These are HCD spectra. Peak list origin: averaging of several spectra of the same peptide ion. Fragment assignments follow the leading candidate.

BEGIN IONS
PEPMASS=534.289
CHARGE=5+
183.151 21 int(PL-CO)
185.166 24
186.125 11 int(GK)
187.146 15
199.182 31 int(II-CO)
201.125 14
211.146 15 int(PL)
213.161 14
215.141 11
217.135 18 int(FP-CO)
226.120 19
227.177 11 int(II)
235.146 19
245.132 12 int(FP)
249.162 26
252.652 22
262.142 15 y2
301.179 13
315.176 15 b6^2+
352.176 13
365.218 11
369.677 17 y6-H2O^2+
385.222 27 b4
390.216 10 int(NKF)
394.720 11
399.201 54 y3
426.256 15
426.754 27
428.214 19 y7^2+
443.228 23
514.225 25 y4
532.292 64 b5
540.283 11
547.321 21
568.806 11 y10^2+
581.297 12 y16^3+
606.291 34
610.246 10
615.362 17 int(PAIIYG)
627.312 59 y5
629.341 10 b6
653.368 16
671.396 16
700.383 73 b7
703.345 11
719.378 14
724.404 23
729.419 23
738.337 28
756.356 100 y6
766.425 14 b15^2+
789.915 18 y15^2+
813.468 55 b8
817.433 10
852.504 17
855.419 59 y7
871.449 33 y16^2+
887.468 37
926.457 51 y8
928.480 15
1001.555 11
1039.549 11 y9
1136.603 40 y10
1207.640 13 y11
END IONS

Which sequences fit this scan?
AANKFPAIIYGGKEAPLAVELDHDK, probability 99%

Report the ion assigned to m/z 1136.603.
m/z 1136.603 is identified as y10, representing the last 10 residues (PLAVELDHDK), charge 1+.

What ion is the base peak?
The peak at m/z 756.356 is y6: the last 6 residues (ELDHDK), charge 1+.